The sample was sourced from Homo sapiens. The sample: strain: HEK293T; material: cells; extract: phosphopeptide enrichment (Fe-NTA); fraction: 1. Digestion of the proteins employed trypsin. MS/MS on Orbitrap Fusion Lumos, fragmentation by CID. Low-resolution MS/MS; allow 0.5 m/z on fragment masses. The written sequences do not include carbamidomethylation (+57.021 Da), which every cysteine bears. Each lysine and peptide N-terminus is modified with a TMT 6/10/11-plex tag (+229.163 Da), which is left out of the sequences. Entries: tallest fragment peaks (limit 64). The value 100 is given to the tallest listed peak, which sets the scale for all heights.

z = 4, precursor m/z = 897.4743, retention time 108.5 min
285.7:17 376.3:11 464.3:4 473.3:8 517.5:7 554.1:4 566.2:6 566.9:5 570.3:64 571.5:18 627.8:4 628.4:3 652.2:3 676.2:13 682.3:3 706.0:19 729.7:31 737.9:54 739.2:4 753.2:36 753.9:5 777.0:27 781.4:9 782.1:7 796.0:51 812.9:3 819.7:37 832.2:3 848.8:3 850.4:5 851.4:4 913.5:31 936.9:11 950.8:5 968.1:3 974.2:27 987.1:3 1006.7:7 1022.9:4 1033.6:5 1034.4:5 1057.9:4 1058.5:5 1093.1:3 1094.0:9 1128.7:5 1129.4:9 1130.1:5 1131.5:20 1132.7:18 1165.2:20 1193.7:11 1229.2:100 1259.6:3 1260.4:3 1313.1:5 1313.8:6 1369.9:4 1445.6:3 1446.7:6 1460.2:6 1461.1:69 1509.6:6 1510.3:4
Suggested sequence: RPSYSSSLFGYSPAAATAAAAAGAPALLS(+79.97)PPK - very high, 99%
Modified residues: phosphorylation on S29 | Precursor mass error: +1.2 ppm | Intensity explained: 29% | Bond coverage: 11 of 31 | Source protein: AT-rich interactive domain-containing protein 3B (ARID3B, Q8IVW6) | Position in protein: 328-359 | Observed mass: 3585.868 Da | Residues whose order the peaks leave open: R1-F9, G10-Y11, P13-A16, G23-A24, P25-L27, L28-P30
Assignments:
285.7 17 b_3++ or y_3++
376.3 11 y_1
464.3 4 none
473.3 8 y_2
517.5 7 none
554.1 4 none
566.2 6 none
566.9 5 none
570.3 64 y_3 or b_3
571.5 18 none
627.8 4 b_9++
628.4 3 none
652.2 3 none
676.2 13 none
682.3 3 none
706.0 19 none
729.7 31 none
737.9 54 b_11++
739.2 4 none
753.2 36 none
753.9 5 none
777.0 27 none
781.4 9 b_12++
782.1 7 none
796.0 51 none
812.9 3 none
819.7 37 none
832.2 3 none
848.8 3 none
850.4 5 y_5
851.4 4 none
913.5 31 none
936.9 11 b_16++
950.8 5 none
968.1 3 none
974.2 27 none
987.1 3 b_17++
1006.7 7 none
1022.9 4 none
1033.6 5 y_8-H3PO4
1034.4 5 none
1057.9 4 none
1058.5 5 none
1093.1 3 none
1094.0 9 b_20++
1128.7 5 none
1129.4 9 b_21++ or y_22-H2O++
1130.1 5 none
1131.5 20 y_8
1132.7 18 y_8 isotope
1165.2 20 none
1193.7 11 none
1229.2 100 none
1259.6 3 y_10
1260.4 3 none
1313.1 5 none
1313.8 6 none
1369.9 4 none
1445.6 3 none
1446.7 6 a_11
1460.2 6 none
1461.1 69 none
1509.6 6 none
1510.3 4 none